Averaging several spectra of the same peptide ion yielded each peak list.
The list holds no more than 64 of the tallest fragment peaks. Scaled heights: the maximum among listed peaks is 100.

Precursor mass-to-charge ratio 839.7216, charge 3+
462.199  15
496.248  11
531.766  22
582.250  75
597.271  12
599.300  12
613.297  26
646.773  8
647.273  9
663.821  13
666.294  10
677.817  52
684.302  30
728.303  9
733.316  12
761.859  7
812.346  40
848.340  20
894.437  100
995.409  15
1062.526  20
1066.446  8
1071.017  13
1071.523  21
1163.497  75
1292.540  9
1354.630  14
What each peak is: 733.316 y5; 848.340 y6 +D; 995.409 y7 +F; 1066.446 y8 +A; 1163.497 y9 +P; 582.250 y9++; 1292.540 y10 +E; 646.773 y10++; 728.303 y11++ +Y; 812.346 y13++ +PA; 597.271 b5; 684.302 b6 +S; 894.437 b8 +PL; 496.248 b9++ +P; 1062.526 b10 +A; 531.766 b10++; 613.297 b11++ +Y; 1354.630 b12 +E; 677.817 b12++; 761.859 b14++ +PA; 666.294 b6-H2O; 647.273 y10++ M+1
Ranking: {"VHC(+57.02)SLSPLPAYEPAFDWENER": "99%"}
PTMs: carbamidomethylation on C3
Formula: C113H161N29O35S
Calculated monoisotopic mass: 2516.1431 Da
Cleavages seen: 11 of 20
Residues the ladder does not order: V1-L5, P7-L8, W17-R21

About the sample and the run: Origin (species): Zea mays. For these spectra the fragmentation method was CID.